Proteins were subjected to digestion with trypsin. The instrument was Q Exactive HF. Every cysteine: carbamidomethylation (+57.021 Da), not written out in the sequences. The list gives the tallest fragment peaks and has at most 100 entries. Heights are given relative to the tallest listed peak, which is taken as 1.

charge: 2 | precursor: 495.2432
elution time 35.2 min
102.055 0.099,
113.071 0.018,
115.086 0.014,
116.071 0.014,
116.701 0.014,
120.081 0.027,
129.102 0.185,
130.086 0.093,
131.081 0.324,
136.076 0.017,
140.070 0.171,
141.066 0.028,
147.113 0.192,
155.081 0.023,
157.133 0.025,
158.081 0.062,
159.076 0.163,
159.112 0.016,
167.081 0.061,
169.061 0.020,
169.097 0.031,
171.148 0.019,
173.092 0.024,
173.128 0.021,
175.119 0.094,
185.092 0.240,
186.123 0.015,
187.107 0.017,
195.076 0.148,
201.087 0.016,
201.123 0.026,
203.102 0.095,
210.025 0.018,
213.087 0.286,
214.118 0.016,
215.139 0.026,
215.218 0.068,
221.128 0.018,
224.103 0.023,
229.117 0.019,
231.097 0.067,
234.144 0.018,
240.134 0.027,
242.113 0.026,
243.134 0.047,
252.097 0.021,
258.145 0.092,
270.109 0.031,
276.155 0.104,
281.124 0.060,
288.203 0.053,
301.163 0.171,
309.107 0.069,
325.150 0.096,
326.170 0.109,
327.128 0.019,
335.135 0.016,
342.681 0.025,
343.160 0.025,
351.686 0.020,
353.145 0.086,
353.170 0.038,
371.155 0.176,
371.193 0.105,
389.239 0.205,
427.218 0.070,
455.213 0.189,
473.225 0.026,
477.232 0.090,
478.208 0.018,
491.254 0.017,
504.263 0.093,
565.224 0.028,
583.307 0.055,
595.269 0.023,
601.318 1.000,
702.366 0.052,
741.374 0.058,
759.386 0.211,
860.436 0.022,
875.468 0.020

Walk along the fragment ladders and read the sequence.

The uncharged mass of the precursor at m/z 495.2432 (2+) is 988.472 Da.

y ions read from the C-terminal end; the starting point is water plus a proton (19.018):
y1 147.113: +128.095 = K
y2 276.155: +129.042 = E
y3 389.239: +113.084 = L/I
y4 504.263: +115.024 = D
y5 601.318: +97.055 = P
y6 702.366: +101.048 = T
y7 759.386: +57.020 = G
y8 860.436: +101.050 = T
MH+ exceeds the last y ion by 129.04, corresponding to E

ETGTPDLEK, calculated mass 988.471 Da, is the peptide that was matched. Note that the steps do not separate L from I.

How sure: 99%
Fragment ions: y5 (601.32); internal-TG-CO (131.08); b2-H2O (213.09); y7 (759.39); y3 (389.24); y1 (147.11); internal-PDLE (455.21); y1-H2O (129.10); b4-H2O (371.16); y5²⁺ (301.16); internal-TG (159.08); internal-PDL (326.17); y7-H2O²⁺ (371.19); y2 (276.16); a1 (102.06); a2 (203.10); y1-NH3 (130.09); y4 (504.26); y2-H2O (258.15); internal-TPDL (427.22); b2 (231.10); y7-H2O (741.37); y5-H2O (583.31); y6 (702.37); internal-LE (243.13); b3-H2O (270.11); internal-TG-H2O (141.07); internal-LE-CO (215.14); internal-DL-CO (201.12); y6-H2O²⁺ (342.68); y8 (860.44); y6²⁺ (351.69); internal-DL (229.12)